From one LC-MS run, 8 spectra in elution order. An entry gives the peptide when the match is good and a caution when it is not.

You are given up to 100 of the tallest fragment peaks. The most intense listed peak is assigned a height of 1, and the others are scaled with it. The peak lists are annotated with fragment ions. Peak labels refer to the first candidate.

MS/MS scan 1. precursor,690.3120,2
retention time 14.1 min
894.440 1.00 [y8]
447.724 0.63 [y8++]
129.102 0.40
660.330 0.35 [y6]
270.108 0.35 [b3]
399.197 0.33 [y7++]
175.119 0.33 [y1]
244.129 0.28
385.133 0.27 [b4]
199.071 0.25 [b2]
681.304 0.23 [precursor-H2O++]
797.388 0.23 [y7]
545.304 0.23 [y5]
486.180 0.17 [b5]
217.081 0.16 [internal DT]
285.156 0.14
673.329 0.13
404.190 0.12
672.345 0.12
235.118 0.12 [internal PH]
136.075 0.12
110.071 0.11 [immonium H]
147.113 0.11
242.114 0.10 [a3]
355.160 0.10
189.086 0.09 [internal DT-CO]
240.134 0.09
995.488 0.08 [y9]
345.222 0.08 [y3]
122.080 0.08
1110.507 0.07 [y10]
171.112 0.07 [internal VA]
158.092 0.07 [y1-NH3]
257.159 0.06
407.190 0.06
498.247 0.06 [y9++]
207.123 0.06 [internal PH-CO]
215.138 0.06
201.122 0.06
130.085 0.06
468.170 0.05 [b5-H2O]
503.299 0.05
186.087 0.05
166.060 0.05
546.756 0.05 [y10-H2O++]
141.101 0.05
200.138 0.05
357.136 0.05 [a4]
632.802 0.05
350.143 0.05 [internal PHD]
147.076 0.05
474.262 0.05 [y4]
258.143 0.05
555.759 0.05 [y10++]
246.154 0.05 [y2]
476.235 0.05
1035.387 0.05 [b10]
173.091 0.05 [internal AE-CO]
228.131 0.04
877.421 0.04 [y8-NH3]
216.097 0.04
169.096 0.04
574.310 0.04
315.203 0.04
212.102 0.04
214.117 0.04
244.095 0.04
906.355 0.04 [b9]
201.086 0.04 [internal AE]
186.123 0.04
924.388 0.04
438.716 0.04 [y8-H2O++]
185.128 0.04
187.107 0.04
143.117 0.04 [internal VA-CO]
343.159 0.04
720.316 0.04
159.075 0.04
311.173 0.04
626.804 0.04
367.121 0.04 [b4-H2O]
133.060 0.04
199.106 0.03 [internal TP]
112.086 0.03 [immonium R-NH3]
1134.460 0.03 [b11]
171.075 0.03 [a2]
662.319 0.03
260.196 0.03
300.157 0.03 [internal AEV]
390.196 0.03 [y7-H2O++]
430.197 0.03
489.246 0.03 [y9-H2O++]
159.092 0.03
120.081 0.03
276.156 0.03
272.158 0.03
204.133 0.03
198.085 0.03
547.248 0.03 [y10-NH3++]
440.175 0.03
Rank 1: TN(-17.03)ADTPHDAEVAR
Certainty: 0.50

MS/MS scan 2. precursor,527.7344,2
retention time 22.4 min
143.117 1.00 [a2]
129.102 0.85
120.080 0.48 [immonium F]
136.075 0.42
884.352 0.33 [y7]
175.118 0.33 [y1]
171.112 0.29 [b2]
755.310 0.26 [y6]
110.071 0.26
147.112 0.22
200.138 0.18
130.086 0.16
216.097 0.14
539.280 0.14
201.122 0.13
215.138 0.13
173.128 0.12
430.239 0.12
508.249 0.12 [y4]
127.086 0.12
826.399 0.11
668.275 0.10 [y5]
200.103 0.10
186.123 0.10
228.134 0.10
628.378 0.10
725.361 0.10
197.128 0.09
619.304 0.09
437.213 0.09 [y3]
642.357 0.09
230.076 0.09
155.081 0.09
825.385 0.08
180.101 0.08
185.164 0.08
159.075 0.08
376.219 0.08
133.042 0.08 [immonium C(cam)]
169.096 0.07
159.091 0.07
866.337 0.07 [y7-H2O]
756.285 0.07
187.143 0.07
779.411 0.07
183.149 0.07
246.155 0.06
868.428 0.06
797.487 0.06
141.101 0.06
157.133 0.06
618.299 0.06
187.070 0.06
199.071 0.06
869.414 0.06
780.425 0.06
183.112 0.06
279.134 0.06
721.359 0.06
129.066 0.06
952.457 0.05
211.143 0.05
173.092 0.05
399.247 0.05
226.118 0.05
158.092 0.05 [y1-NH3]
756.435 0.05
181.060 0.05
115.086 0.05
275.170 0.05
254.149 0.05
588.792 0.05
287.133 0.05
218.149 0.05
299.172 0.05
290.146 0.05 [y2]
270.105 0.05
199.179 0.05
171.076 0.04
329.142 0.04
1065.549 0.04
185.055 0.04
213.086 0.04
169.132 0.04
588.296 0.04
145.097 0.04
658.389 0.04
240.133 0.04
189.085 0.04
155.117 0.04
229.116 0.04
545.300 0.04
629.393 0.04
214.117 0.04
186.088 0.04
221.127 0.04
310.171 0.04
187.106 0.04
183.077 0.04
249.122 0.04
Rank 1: GIESC(+57.02)AFDR
Certainty: 0.99

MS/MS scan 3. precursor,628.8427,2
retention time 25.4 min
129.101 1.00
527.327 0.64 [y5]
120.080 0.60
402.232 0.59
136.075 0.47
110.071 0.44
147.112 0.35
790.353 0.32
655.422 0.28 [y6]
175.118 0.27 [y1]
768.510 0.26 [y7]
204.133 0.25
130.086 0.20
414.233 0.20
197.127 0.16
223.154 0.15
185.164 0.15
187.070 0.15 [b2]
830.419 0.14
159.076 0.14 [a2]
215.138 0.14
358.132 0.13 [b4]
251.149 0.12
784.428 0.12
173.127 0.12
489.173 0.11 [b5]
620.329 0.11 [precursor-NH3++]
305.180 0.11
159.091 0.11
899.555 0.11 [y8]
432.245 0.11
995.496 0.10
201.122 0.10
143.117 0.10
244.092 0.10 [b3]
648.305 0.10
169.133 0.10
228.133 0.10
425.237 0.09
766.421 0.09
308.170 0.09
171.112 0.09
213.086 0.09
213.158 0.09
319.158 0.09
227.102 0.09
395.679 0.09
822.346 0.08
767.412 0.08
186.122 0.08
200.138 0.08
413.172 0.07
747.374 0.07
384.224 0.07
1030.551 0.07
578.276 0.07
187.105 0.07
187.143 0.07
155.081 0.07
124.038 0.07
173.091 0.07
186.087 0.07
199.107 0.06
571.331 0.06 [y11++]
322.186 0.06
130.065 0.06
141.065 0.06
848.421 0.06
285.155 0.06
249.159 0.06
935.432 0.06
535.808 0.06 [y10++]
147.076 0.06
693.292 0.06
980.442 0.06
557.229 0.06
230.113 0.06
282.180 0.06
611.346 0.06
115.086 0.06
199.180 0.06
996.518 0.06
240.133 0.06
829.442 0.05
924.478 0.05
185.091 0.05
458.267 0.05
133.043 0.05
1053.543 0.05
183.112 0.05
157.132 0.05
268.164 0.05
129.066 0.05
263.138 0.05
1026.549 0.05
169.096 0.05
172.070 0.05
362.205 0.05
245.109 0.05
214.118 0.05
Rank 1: DAGNMLKPALAR
Certainty: 0.99

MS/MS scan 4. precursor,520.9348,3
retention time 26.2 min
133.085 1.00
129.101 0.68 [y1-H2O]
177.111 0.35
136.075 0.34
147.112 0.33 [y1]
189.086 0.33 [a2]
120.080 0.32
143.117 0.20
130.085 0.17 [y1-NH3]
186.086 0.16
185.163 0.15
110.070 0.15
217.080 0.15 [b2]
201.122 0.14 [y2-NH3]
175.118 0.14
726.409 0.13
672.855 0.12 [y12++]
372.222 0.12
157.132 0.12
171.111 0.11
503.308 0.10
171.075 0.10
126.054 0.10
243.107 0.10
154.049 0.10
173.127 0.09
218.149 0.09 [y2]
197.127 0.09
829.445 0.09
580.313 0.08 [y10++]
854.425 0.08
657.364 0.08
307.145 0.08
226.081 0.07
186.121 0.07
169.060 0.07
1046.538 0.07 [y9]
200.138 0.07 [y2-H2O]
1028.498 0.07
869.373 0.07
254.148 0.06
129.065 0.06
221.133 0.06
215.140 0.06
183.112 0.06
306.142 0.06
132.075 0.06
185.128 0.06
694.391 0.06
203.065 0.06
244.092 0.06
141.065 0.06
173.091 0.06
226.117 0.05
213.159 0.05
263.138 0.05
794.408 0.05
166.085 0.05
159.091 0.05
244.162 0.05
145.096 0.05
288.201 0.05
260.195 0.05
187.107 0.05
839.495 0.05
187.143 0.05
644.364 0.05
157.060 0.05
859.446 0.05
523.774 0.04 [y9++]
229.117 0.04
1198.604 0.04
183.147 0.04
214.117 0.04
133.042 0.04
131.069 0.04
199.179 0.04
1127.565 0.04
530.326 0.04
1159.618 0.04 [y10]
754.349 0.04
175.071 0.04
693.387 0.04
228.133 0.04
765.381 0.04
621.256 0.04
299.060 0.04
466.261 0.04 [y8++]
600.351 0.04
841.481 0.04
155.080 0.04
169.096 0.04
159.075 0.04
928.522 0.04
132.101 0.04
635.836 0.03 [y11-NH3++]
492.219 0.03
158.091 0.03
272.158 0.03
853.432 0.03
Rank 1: SEGQIDTLRDEVAK
Certainty: 0.90

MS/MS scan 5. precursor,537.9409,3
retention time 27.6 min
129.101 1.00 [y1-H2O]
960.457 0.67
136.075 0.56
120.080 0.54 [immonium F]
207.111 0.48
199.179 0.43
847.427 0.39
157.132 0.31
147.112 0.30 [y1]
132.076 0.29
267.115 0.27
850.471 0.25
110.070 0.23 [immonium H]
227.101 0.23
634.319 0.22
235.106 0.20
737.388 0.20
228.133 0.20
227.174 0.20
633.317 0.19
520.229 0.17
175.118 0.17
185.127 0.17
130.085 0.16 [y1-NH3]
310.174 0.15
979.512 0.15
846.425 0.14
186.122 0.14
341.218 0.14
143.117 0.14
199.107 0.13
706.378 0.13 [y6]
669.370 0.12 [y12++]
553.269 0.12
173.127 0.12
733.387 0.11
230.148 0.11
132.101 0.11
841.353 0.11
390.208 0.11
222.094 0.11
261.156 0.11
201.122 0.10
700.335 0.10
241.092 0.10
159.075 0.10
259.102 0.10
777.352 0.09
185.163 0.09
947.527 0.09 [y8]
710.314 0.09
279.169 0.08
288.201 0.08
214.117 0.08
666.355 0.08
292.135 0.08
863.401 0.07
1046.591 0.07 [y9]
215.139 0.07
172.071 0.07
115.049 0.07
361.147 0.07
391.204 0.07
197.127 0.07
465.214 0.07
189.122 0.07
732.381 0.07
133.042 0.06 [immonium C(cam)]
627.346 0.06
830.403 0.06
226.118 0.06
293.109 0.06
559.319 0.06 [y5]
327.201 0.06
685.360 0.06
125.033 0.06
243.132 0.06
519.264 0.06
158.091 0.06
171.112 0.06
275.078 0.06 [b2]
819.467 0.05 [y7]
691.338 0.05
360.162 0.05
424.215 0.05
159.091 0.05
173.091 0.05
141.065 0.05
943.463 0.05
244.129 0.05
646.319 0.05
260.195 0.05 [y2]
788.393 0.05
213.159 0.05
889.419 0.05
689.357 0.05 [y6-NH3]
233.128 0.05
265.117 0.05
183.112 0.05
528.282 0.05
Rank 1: NC(+57.02)PGHVQIFNQGLK
Certainty: 0.90

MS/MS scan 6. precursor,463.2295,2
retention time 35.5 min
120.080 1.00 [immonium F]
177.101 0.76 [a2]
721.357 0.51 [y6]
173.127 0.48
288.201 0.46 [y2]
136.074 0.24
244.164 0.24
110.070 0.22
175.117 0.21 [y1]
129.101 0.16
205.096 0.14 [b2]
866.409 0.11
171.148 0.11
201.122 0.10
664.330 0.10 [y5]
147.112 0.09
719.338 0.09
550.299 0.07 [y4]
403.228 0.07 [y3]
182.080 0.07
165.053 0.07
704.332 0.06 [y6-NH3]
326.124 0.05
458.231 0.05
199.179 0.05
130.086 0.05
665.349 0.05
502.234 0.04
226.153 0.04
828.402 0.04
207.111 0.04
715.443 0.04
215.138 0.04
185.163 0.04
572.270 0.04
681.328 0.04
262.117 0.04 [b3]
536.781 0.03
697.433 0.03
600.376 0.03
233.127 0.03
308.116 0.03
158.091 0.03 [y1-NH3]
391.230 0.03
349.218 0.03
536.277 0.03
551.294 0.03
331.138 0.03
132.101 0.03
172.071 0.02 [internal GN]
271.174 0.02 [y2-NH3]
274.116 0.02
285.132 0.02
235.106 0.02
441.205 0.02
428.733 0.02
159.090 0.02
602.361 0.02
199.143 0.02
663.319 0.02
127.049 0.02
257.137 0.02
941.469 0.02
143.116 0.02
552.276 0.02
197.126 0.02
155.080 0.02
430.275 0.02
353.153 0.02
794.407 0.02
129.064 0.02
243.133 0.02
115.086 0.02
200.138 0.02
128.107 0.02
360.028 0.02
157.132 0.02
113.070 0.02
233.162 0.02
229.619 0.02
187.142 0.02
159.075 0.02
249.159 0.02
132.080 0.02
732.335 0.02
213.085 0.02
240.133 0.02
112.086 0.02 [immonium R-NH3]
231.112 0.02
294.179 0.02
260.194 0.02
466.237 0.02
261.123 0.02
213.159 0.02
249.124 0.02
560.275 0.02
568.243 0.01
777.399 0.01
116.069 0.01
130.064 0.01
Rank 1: GFGNFDLR
Certainty: 0.99

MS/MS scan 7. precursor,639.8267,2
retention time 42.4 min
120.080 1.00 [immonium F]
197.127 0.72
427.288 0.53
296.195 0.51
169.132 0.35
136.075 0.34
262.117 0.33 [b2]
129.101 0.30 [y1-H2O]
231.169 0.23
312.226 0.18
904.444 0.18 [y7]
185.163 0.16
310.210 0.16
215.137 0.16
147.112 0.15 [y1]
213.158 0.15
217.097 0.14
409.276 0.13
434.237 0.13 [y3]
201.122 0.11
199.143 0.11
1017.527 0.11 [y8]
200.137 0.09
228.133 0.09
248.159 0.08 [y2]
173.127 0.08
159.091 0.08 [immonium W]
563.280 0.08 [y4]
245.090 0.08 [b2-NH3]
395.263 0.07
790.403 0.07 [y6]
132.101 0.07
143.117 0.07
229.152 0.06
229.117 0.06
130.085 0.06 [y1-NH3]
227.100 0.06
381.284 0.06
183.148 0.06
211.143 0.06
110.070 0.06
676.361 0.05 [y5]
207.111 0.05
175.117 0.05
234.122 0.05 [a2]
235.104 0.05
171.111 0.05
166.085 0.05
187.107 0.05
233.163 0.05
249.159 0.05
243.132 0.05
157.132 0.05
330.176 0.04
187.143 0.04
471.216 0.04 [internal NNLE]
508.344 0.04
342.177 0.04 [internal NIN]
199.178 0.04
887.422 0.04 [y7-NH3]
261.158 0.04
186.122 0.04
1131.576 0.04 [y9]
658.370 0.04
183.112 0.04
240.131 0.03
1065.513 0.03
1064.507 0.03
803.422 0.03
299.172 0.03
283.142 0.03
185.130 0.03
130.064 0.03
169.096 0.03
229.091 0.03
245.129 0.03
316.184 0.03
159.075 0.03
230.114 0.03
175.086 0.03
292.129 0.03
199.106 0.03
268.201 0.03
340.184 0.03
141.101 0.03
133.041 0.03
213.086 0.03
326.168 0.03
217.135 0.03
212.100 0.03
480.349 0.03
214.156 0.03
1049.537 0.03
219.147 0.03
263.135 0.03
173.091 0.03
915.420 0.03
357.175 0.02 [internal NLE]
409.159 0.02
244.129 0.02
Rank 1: FNINNLEWTK
Certainty: 0.99

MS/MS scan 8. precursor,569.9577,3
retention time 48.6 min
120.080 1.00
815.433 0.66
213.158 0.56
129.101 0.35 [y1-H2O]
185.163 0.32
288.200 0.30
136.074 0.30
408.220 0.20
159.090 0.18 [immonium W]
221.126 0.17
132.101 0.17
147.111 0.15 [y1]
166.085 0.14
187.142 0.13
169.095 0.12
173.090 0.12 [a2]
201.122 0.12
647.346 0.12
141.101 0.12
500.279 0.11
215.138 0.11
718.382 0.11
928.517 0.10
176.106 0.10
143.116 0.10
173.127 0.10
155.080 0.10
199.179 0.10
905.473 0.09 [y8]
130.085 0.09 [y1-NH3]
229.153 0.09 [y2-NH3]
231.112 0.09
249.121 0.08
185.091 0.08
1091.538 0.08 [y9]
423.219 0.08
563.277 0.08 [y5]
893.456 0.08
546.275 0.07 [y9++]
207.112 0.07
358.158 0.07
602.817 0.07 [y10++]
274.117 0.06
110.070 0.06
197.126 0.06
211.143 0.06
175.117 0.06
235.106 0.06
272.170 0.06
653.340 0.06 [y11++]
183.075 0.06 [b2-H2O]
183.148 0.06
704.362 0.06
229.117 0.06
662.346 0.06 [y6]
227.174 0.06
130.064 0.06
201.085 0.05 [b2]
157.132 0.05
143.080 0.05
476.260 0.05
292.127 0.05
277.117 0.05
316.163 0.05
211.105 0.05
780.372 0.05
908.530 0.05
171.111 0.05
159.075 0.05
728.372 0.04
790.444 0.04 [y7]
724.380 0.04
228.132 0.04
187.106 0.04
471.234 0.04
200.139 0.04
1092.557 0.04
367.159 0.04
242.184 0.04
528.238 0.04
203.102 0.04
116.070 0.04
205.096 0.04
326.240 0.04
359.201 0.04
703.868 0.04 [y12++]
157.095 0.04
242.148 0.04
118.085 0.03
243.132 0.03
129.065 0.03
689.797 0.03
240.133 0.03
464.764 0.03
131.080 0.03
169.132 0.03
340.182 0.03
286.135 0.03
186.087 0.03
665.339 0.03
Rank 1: EATTTLWDKVMEGVK
Certainty: 0.90

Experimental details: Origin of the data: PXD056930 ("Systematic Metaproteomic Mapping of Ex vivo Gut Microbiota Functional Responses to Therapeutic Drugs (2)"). Sample conditions: organism: human gut metagenome; material: feces (ex vivo cultured gut microbiota). Digested with trypsin. The spectra come from Orbitrap Exploris 480, and fragmentation was by HCD.